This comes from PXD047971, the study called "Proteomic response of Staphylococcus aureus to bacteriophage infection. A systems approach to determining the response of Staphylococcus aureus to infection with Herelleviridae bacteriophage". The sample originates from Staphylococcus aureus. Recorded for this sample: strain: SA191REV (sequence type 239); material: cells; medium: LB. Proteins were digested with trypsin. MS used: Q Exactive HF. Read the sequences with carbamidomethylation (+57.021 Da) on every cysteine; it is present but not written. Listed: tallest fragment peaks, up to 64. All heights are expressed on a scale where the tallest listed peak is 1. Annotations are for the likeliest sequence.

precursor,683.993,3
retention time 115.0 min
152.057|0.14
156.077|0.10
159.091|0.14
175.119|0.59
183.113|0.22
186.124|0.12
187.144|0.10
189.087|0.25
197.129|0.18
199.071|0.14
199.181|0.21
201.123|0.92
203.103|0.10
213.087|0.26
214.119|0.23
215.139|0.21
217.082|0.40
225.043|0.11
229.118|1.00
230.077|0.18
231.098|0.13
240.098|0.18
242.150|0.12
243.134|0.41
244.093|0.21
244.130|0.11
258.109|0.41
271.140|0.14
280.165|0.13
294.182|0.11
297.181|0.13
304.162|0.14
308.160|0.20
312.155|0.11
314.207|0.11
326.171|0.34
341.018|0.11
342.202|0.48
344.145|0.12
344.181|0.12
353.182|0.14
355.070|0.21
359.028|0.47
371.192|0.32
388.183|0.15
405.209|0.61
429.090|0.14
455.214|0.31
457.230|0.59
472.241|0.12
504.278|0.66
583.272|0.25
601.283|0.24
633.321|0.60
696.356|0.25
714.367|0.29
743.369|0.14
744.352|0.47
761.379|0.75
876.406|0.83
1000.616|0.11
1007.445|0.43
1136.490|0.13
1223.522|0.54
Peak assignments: 175.119 (y1 +R), 304.162 (y2 +E), 405.209 (y3 +T), 504.278 (y4 +V), 633.321 (y5 +E), 761.379 (y6 +Q), 876.406 (y7 +D), 1007.445 (y8 +M), 1136.490 (y9 +E), 1223.522 (y10 +S), 231.098 (b2 +ET), 344.181 (b3 +L), 601.283 (b5 +EQ), 714.367 (b6 +I), 388.183 (y3-NH3), 244.130 (y4-NH3++), 308.160 (y5-H2O++), 743.369 (y6-H2O), 744.352 (y6-NH3), 213.087 (b2-H2O), 326.171 (b3-H2O), 455.214 (b4-H2O), 583.272 (b5-H2O), 696.356 (b6-H2O), 203.103 (a2), 183.113 (int. IS-H2O), 187.144 (int. TL-CO), 189.087 (int. SE-CO), 197.129 (int. TL-H2O), 199.071 (int. SE-H2O), 201.123 (int. IS), 215.139 (int. TL), 217.082 (int. SE), 229.118 (int. EV), 240.098 (int. EQ-H2O), 242.150 (int. QI), 243.134 (int. LE), 244.093 (int. DQ), 258.109 (int. EQ), 314.207 (int. IIS), 353.182 (int. LEQ-H2O), 371.192 (int. LEQ), 472.241 (int. TLEQ)
Proposed sequence: ETLEQIISEMDQEVTER
Estimated confidence: firm, 99%
Other contenders: none
Mods: none | Chemical formula: C84H140N22O35S | Explained intensity: 78% | Bonds covered: 14 of 16 | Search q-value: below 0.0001